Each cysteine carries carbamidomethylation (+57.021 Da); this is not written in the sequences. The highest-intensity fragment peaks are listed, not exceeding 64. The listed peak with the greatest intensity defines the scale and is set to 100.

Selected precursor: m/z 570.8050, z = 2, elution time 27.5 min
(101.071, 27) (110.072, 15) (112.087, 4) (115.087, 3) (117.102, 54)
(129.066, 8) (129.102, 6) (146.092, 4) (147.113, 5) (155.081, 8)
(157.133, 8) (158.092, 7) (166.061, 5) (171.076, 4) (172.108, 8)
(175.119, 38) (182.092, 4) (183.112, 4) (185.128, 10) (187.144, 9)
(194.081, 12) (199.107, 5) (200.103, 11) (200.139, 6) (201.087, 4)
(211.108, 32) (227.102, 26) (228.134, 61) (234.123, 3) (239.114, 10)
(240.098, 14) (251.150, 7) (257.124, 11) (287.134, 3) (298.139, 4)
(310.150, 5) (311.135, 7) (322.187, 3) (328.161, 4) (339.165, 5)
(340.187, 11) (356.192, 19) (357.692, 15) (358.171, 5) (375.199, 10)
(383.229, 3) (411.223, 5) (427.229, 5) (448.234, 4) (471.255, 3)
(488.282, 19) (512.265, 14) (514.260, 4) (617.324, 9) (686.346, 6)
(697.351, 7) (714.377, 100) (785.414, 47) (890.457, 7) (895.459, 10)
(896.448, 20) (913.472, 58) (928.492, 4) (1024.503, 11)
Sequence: VQQAPEIAER (prob. 0.99)
Molecular formula: C48H81N15O17 | Monoisotopic mass: 1139.5935 Da | Source protein: Nitrilase-like (Synpcc7942_2358, Q31KN1) | Position in protein: 55-64 | Protein's organism: Synechococcus elongatus | Order taken from the database: V1-Q2, A8-E9
Matched peaks: 175.12 y1 | 375.20 y3 | 488.28 y4 | 617.32 y5 | 714.38 y6 | 357.69 y6++ | 785.41 y7 | 913.47 y8 | 228.13 b2 | 356.19 b3 | 427.23 b4 | 158.09 y1-NH3 | 287.13 y2-NH3 | 358.17 y3-NH3 | 471.26 y4-NH3 | 697.35 y6-NH3 | 895.46 y8-H2O | 896.45 y8-NH3 | 448.23 y8-H2O++ | 1024.50 y9-NH3 | 512.27 y9-H2O++ | 211.11 b2-NH3 | 339.17 b3-NH3 | 200.14 a2 | 157.13 internal-IA-CO | 172.11 internal-QA-CO | 185.13 internal-IA | 199.11 internal-PE-CO | 200.10 internal-QA | 201.09 internal-AE | 227.10 internal-PE | 257.12 internal-QQ | 298.14 internal-APE | 328.16 internal-QQA | 340.19 internal-PEI | 411.22 internal-APEI | 101.07 imm(Q) | 112.09 imm(R-NH3)

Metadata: This sample is of Synechococcus elongatus PCC 7942 = FACHB-805 origin. The sample: strain: PCC 7942; material: isolated thylakoid membranes; genotype: wild type; medium: BG11; treatment: growth light (40 µmol photons m-2 s-1); time: 14 days. Digestion enzyme: trypsin. The measurements were made on Q Exactive.